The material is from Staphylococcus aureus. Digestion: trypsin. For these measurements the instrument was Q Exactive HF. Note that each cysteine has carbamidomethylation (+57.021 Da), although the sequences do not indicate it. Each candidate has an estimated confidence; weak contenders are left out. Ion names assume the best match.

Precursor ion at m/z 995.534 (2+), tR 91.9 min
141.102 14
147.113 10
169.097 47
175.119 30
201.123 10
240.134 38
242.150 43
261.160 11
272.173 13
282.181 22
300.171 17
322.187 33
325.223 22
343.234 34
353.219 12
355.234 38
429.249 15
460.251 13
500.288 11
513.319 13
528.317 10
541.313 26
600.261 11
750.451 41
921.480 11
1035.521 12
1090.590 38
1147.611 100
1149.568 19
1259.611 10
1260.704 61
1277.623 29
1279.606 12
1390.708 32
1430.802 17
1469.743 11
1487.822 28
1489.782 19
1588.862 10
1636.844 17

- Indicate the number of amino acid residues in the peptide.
  The peptide has 19 residues.

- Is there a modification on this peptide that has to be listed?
  No reportable modification.

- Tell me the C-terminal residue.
  Arginine, i.e. R.

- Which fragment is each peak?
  {"y1 +R": 175.12, "y6": 750.45, "y9 +PQD": 1090.59, "y10 +G": 1147.61, "y11 +L": 1260.70, "y13 +GI": 1430.80, "y14 +G": 1487.82, "y15 +T": 1588.86, "b2 +IS": 201.12, "b7-17": 600.26}

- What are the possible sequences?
  #1 ISNSTGGILGPQDSYLLVR	very high
Probable second peptide in the scan: APAIFVIQNNNYAISTPR (2+), giving b2 169.10, b3 240.13, y2 272.17, b4 353.22, y4 460.25, b5 500.29, y8 921.48, y9 1035.52, y10 1149.57, y11 1277.62, y12 1390.71, y13 1489.78, y14 1636.84